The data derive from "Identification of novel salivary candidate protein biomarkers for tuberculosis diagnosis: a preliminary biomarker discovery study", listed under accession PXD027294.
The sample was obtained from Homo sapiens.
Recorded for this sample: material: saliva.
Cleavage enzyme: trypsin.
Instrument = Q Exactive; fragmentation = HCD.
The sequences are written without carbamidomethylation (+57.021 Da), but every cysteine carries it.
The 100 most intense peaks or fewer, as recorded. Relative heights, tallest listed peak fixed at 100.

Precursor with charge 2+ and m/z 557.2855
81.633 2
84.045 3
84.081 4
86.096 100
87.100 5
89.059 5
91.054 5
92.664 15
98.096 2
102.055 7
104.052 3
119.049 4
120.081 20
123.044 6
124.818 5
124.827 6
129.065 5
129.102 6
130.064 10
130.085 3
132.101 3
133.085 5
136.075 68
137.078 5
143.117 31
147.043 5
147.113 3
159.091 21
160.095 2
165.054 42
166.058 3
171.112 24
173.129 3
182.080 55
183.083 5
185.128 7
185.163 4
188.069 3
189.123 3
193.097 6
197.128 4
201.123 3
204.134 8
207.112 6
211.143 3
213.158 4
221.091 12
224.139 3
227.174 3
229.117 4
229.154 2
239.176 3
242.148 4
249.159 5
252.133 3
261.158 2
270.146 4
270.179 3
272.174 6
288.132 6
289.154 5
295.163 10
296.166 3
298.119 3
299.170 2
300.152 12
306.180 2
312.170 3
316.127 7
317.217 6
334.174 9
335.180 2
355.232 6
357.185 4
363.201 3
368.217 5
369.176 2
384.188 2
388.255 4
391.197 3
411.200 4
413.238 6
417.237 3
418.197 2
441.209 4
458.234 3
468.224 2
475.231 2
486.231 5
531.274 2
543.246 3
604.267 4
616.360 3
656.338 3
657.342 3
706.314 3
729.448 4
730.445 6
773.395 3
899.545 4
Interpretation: GLEWIGYIY (very high, 99%)
Elemental formula: C56H76N10O14 | Mass error: +2.0 ppm | Explained intensity: 53% | Cleavages seen: 6 of 8 | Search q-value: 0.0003 | Precursor neutral mass: 1112.556 Da | Order not fixed by the main ion series: G1-L2, I5-G6
Ions assigned: 86.096 Imm-L/I, 136.075 Imm-Y, 182.080 y1, 143.117 a2, 171.112 b2, 159.091 Imm-W, 300.152 b3, 221.091 GY internal, 295.163 y2, 334.174 IGY internal, 316.127 EW internal, 102.055 Imm-E, 193.097 GY-CO internal, 288.132 EW-CO internal, 183.083 y1 isotope, 87.100 Imm-L/I isotope, 137.078 Imm-Y isotope, 486.231 b4, 298.119 EW-H2O internal, 656.338 b6, 296.166 y2 isotope, 84.045 Imm-E-H2O, 335.180 IGY internal isotope, 468.224 b4-H2O, 160.095 Imm-W isotope